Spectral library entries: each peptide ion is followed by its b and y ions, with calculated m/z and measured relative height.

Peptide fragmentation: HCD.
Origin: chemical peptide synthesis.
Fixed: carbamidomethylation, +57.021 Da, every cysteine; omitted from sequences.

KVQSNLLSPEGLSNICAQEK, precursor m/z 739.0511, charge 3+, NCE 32
147.113	17	y1+
276.155	7	y2+
356.229	7	b3+
404.214	14	y3+
435.756	7	b8++
475.251	34	y4+
557.304	12	b5+
577.314	4	b11++
635.282	91	y5+
670.388	55	b6+
673.324	71	y12++
716.840	7	y13++
748.366	39	y6+
783.472	41	b7+
862.409	45	y7+
870.504	99	b8+
949.441	100	y8+
1062.525	14	y9+
1119.546	53	y10+
1153.621	26	b11+
1248.589	14	y11+
1345.642	16	y12+

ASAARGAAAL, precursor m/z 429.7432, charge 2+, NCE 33
159.076	21	b2+
230.114	9	b3+
301.151	2	b4+
315.190	2	y7++
558.336	100	y6+
629.373	61	y7+
700.410	34	y8+
787.442	6	y9+

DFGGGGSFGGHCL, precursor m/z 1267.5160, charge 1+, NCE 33
292.133	40	y2+
429.191	100	y3+
434.167	5	b5+
486.213	44	y4+
491.188	3	b6+
543.234	73	y5+
578.221	9	b7+
690.303	34	y6+
725.289	4	b8+
777.335	18	y7+
782.310	5	b9+
834.356	18	y8+
839.332	7	b10+
891.378	13	y9+
948.399	82	y10+
976.391	57	b11+
1005.421	26	y11+
1136.421	17	b12+
1152.489	17	y12+

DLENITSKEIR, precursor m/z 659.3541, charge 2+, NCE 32
175.119	14	y1+
229.118	53	b2+
288.203	38	y2+
358.161	22	b3+
367.214	4	y6++
417.246	11	y3+
423.756	5	y7++
472.204	25	b4+
480.777	20	y8++
545.299	22	y9++
585.288	9	b5+
601.841	10	y10++
632.373	29	y5+
686.336	2	b6+
733.420	100	y6+
846.504	25	y7+
960.547	35	y8+
1030.505	5	b9+
1089.590	19	y9+

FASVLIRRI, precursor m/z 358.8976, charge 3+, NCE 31
132.102	3	y1+
219.113	5	b2+
279.198	9	y4++
288.203	8	y2+
335.740	6	y5++
385.274	6	y6++
428.790	61	y7++
444.304	5	y3+
464.309	100	y8++
557.388	5	y4+
670.472	4	y5+

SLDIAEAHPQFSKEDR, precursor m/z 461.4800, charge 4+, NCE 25
175.119	2	y1+
201.123	58	b2+
290.146	2	y2+
316.150	5	b3+
405.535	2	y10+++
448.549	2	y11+++
472.229	18	y12+++
503.751	9	y8++
509.923	11	y13+++
548.266	35	y14+++
572.281	6	y9++
607.799	12	y10++
634.315	2	y5+
672.321	17	y11++
707.839	100	y12++
764.381	3	y13++
781.384	1	y6+
821.895	1	y14++
1006.495	6	y8+

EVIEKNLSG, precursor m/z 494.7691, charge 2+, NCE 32
163.071	82	y2+
229.118	65	b2+
342.202	5	b3+
380.714	15	y7++
390.198	6	y4+
471.245	3	b4+
518.293	87	y5+
647.336	100	y6+
713.383	15	b6+
760.420	84	y7+
826.467	8	b7+

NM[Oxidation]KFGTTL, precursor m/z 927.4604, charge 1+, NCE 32
262.086	100	b2+
390.181	36	b3+
537.249	62	b4+
538.287	10	y5+
594.270	14	b5+
666.382	87	y6+
695.318	17	b6+
796.366	15	b7+
813.417	6	y7+